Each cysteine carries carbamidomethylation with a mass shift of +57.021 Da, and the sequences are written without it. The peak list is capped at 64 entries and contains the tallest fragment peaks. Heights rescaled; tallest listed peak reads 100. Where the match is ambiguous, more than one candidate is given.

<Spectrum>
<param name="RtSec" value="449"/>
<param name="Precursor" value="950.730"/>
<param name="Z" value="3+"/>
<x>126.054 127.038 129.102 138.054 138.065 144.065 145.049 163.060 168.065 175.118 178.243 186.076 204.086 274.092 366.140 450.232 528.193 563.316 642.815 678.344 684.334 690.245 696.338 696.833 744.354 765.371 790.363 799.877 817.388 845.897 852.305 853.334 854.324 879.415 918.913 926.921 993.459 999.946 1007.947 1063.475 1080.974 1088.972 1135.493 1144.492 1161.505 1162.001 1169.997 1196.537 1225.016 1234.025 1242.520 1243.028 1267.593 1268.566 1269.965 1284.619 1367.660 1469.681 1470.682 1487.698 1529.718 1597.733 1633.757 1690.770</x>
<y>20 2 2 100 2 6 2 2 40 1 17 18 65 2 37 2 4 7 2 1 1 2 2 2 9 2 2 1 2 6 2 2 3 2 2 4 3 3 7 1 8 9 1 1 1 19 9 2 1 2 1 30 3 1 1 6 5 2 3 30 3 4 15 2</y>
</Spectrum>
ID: YKN[Glycan:HexNAc3Hex5Fuc1]NSDISSTR - 0.90
Mods: an N-glycan of composition HexNAc3Hex5Fuc1 on N3
Monoisotopic mass: 2849.1707 Da
Backbone bonds with an ion: 7 of 10
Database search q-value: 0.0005
Measured neutral mass: 2849.168 Da
Annotation: 138.054 ox HexNAc fragment, 144.065 ox HexNAc fragment, 168.065 ox HexNAc-2H2O, 175.118 y1, 186.076 ox HexNAc-H2O, 204.086 ox HexNAc, 366.140 ox HexHexNAc, 450.232 y4, 528.193 ox Hex2HexNAc, 563.316 y5, 642.815 Y0++, 678.344 y6, 744.354 Y1++, 765.371 y7, 817.388 b7-H2O, 845.897 Y2++, 879.415 y8, 918.913 Y2+Fuc++, 926.921 Y3++, 993.459 y9, 1007.947 Y4++, 1088.972 Y5++, 1284.619 Y0, 1487.698 Y1, 1633.757 Y1+Fuc, 1690.770 Y2

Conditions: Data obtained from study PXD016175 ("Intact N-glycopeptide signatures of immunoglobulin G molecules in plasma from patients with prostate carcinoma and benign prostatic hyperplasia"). The sample comes from Homo sapiens. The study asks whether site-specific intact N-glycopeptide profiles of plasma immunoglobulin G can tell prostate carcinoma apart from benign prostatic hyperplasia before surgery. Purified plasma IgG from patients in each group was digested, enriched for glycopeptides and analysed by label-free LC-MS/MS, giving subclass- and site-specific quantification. Recorded for this sample: material: blood plasma, purified IgG; clinical group: benign prostatic hyperplasia; extract: HILIC N-glycopeptide enrichment. Proteins were subjected to digestion with trypsin. These are HCD spectra acquired on Orbitrap Fusion Lumos.